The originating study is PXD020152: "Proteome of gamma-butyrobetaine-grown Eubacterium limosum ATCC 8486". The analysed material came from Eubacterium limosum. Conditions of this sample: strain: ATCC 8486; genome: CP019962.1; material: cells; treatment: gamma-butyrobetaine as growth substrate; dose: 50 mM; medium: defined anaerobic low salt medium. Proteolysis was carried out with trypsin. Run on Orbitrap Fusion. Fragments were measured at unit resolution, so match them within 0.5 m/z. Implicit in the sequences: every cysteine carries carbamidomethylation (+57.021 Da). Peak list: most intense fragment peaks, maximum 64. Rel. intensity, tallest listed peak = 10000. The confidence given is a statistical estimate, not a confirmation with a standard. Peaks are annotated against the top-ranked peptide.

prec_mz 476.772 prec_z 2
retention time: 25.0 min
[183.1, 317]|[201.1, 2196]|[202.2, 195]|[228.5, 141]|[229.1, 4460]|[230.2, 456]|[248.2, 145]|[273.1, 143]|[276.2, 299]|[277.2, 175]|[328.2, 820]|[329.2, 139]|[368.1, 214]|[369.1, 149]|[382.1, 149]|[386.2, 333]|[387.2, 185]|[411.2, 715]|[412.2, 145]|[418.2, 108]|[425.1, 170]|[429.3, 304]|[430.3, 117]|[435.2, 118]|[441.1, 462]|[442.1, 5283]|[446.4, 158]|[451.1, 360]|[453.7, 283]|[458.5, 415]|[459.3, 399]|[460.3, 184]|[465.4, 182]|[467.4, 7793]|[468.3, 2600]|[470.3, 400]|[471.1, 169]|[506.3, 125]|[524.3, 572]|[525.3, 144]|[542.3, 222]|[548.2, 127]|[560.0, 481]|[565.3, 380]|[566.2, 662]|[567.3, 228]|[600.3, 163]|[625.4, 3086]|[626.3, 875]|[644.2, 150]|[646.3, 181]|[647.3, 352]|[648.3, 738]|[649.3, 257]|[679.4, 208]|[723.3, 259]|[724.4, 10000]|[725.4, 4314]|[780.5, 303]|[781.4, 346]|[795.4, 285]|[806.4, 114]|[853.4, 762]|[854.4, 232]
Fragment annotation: 201.1 -> a2, 229.1 -> b2, 328.2 -> b3, 429.3 -> b4, 430.3 -> b4 M+1, 467.4 -> precursor-H2O^2, 542.3 -> b5, 625.4 -> y5, 626.3 -> y5 M+1, 724.4 -> y6, 725.4 -> y6 M+1, 853.4 -> y7, 854.4 -> y7 M+1
Possible identities:
1) VEVTIYTK (almost certain, 99%)
Modifications: none; Calculated mass: 951.5277 Da; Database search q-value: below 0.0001